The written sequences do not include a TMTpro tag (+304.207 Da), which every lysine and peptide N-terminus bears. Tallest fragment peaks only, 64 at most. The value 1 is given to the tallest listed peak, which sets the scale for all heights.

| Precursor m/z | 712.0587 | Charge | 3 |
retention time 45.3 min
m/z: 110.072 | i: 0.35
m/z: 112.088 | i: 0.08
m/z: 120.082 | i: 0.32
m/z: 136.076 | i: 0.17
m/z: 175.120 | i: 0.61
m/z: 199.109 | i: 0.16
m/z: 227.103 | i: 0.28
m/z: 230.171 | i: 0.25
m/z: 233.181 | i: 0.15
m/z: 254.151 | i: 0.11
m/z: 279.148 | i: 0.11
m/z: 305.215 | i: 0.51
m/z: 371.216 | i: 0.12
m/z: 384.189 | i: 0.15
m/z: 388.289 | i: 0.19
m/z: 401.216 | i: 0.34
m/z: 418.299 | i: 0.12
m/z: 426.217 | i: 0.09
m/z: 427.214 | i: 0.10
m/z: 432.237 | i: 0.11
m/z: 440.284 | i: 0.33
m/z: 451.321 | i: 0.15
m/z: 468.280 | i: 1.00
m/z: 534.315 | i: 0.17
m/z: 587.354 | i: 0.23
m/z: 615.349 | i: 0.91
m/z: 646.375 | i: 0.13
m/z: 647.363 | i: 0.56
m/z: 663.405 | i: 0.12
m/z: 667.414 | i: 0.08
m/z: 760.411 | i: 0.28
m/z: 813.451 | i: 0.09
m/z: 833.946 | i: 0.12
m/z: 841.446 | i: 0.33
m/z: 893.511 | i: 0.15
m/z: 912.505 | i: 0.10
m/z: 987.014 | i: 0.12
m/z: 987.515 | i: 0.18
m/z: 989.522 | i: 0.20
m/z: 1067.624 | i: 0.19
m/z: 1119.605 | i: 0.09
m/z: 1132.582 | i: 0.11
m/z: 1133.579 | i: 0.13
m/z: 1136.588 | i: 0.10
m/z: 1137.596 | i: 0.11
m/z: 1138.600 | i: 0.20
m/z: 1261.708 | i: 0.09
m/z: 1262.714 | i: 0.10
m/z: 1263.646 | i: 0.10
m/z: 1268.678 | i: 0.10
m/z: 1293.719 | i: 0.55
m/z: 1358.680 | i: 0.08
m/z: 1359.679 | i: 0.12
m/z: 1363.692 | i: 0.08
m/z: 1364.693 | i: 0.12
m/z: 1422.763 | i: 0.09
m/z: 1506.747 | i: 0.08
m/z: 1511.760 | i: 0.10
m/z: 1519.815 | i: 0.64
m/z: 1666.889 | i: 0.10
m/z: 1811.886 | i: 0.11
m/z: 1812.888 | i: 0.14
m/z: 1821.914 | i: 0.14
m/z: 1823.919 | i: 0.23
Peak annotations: {"175.120": "y1", "401.216": "y3", "1067.624": "y6", "534.315": "y6²⁺", "1293.719": "y8", "647.363": "y8²⁺", "1422.763": "y9", "1519.815": "y10", "760.411": "y10²⁺", "1666.889": "y11", "833.946": "y11²⁺", "468.280": "b1", "615.349": "b2", "841.446": "b4", "384.189": "y3-NH3", "440.284": "a1", "587.354": "a2", "813.451": "a4", "199.109": "internal PE-CO", "227.103": "internal PE", "667.414": "internal SFK", "893.511": "internal PESFK", "112.088": "immonium R-NH3", "120.082": "immonium F", "136.076": "immonium Y", "305.215": "whole tag"}
Best hit: YFPEPESFKPER
Confidence: firm
Other candidates: none found
PTMs: only the fixed ones
Elemental formula: C88[13C]14H150N18[15N]4O27
Calculated monoisotopic mass: 2133.1392 Da
Mass error: +7.1 ppm
Intensity explained: 63%
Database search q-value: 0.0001
From protein: 24-hydroxycholesterol 7-alpha-hydroxylase (Cyp39a1, Q9JKJ9)
Protein positions: 379-390
Measured neutral mass: 2133.154 Da
Order not shown by the fragments: P5-E6, S7-K9, P10-E11

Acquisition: Derived from Mus musculus. Recorded for this sample: run type: fraction series; material: liver; fraction: 48. The protease used was trypsin. MS instrument: Orbitrap Exploris 480 | fragmentation: HCD.